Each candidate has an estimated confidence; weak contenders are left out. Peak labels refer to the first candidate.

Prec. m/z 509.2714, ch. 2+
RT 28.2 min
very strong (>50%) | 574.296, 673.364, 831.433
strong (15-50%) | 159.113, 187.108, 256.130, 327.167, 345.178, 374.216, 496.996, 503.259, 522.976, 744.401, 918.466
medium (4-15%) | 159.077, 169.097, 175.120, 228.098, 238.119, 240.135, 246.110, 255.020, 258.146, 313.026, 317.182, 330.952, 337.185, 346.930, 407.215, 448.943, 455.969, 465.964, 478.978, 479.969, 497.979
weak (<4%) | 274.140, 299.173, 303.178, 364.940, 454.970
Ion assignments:
175.120	y1
303.178	y2
374.216	y3
503.259	y4
574.296	y5
673.364	y6
337.185	y6++
744.401	y7
831.433	y8
918.466	y9
187.108	b2
274.140	b3
345.178	b4
407.215	y8-H2O++
169.097	b2-H2O
256.130	b3-H2O
327.167	b4-H2O
159.113	a2
317.182	a4
159.077	SA internal
228.098	SSA-H2O internal
240.135	SAV-H2O internal
246.110	SSA internal
258.146	SAV internal
Likeliest peptide: VSSAVAEAQR
How sure: firm, 99%
Also possible: -
PTMs: none
Molecular formula: C41H72N14O16
Theoretical neutral mass: 1016.5251 Da
Mass error: +3.1 ppm
Bonds covered: 9 of 9
Protein: Eukaryotic peptide chain release factor GTP-binding subunit ERF3B (GSPT2, Q8IYD1)
Residues: 32-41

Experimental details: The sample was obtained from Homo sapiens. Fragmentation was carried out by HCD.